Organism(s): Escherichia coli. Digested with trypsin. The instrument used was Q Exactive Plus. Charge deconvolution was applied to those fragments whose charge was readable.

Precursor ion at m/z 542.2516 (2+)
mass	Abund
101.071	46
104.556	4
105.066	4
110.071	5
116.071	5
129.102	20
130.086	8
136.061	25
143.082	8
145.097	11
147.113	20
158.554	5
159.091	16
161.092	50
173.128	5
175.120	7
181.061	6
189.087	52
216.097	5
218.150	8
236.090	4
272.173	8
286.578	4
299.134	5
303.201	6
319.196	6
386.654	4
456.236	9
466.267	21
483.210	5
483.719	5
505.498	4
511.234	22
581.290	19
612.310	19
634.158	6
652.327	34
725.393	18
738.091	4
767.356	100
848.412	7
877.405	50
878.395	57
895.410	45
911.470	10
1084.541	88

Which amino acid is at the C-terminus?
K (lysine).

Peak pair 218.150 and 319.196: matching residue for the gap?
The spacing comes out at 101.046. That corresponds to threonine (T), residue mass 101.048.

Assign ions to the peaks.
y1 at 147.113, y2 at 218.150, y3 at 319.196, y4 at 466.267, y5 at 581.290, y6 at 652.327, y7 at 767.356, y8 at 895.410, b2 at 189.087, y1-H2O at 129.102, y1-NH3 at 130.086, y8-H2O at 877.405, y8-NH3 at 878.395, y9-NH3++ at 483.210, b3-H2O at 299.134, a2 at 161.092, internal SQ at 216.097, imm. Q at 101.071

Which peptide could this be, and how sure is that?
TSQDADFTAK
Confidence: confident
Runners-up: nothing close

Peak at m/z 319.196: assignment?
The signal at m/z 319.196 corresponds to y3, namely the last 3 residues (TAK), charge 1+.